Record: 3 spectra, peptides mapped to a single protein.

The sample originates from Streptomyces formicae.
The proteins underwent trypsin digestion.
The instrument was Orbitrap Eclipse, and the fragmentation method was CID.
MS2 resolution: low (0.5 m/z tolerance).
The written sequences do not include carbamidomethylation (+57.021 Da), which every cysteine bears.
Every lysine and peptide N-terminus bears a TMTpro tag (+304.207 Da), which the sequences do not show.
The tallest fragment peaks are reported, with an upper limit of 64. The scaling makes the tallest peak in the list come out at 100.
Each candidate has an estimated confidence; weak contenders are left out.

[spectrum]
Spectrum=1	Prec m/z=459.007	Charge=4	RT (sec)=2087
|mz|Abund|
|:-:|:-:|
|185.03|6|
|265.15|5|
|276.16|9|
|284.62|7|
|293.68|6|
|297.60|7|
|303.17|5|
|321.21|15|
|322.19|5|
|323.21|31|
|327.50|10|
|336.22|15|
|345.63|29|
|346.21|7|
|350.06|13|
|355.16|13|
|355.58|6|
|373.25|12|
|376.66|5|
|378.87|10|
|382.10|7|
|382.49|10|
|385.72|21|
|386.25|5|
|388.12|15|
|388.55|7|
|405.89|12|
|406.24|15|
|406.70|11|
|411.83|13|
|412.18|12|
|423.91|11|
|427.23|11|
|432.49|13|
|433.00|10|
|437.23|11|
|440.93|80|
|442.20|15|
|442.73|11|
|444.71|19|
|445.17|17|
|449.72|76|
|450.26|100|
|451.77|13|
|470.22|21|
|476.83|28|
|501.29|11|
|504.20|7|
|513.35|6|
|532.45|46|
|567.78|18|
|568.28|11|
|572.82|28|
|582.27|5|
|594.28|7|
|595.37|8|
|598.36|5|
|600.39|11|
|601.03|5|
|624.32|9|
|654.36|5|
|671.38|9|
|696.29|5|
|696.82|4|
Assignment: HSGIAPTGHAVQPTR
ID confidence: 99%
Other contenders: none
Fragment ions:
- 276.16: y2
- 293.68: b3++
- 323.21: y9+++
- 355.16: y3-H2O or y10+++
- 373.25: y3
- 385.72: b5++
- 442.20: b1
- 501.29: y4
- 513.35: b8++
- 532.45: y10++
- 567.78: y11++
- 600.39: y5
- 624.32: y12++
- 654.36: y6-NH3
- 671.38: y6
- 696.29: y14++

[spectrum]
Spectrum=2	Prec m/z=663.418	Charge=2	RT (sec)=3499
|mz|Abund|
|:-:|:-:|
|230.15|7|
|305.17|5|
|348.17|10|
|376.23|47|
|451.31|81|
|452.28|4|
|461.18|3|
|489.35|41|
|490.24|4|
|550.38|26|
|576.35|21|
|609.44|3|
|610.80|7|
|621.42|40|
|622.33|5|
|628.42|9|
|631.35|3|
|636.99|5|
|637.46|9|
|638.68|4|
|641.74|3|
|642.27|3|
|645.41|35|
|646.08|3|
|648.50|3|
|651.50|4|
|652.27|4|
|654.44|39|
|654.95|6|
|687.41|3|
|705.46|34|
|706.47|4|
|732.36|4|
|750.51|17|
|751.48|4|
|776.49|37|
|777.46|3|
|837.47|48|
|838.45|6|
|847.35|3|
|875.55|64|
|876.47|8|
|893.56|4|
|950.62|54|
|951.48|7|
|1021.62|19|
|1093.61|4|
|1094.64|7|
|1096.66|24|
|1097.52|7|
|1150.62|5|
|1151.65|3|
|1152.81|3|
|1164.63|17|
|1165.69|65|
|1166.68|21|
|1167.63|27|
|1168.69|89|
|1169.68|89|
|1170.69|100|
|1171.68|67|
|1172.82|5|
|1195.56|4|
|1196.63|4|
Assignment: ALSEAVK
ID confidence: 99%
Other contenders: none
Fragment ions:
- 348.17: a1
- 376.23: b1
- 451.31: y1
- 452.28: y1 13C
- 489.35: b2
- 490.24: b2 13C
- 550.38: y2
- 576.35: b3
- 621.42: y3
- 622.33: y3 13C
- 654.44: p-H2O++
- 687.41: b4-H2O
- 705.46: b4
- 706.47: b4 13C
- 732.36: y4-H2O
- 750.51: y4
- 751.48: y4 13C
- 776.49: b5
- 777.46: b5 13C
- 837.47: y5
- 838.45: y5 13C
- 875.55: b6
- 876.47: b6 13C
- 950.62: y6
- 951.48: y6 13C

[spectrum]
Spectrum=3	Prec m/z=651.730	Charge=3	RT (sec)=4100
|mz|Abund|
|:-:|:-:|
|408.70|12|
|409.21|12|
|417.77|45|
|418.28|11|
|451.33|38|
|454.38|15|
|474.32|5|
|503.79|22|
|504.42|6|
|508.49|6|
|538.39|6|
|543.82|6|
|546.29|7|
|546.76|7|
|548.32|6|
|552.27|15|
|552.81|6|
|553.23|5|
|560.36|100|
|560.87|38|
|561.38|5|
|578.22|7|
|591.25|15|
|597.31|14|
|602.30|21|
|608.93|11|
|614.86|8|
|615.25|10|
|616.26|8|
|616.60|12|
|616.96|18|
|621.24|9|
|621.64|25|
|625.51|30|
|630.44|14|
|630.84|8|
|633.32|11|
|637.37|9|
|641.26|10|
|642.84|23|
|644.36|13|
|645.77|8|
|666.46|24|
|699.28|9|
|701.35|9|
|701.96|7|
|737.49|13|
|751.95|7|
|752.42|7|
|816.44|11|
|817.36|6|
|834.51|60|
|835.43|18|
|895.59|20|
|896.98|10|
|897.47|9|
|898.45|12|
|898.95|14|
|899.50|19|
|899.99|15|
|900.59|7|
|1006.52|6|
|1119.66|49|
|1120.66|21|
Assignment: RFVAEVLPANTK
ID confidence: 99%
Other contenders: none
Fragment ions:
- 417.77: y5++
- 451.33: y1
- 454.38: b5++
- 474.32: y6++
- 503.79: b6++
- 552.27: y2
- 560.36: b7++
- 608.93: b8++
- 614.86: y9-H2O++
- 644.36: b9++
- 645.77: p-H2O+++
- 666.46: y3
- 701.35: b10++
- 737.49: y4
- 752.42: b11++
- 816.44: y5-H2O
- 817.36: y5-H2O 13C
- 834.51: y5
- 835.43: y5 13C
- 1006.52: b6
- 1119.66: b7
- 1120.66: b7 13C

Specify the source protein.
Acyl-CoA synthetase (NDP forming) (KY5_5978, A0A291QHK5).

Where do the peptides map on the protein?
RFVAEVLPANTK (149-160), HSGIAPTGHAVQPTR (456-470), ALSEAVK (672-678).

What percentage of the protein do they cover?
34 of 946 residues, which is 4%.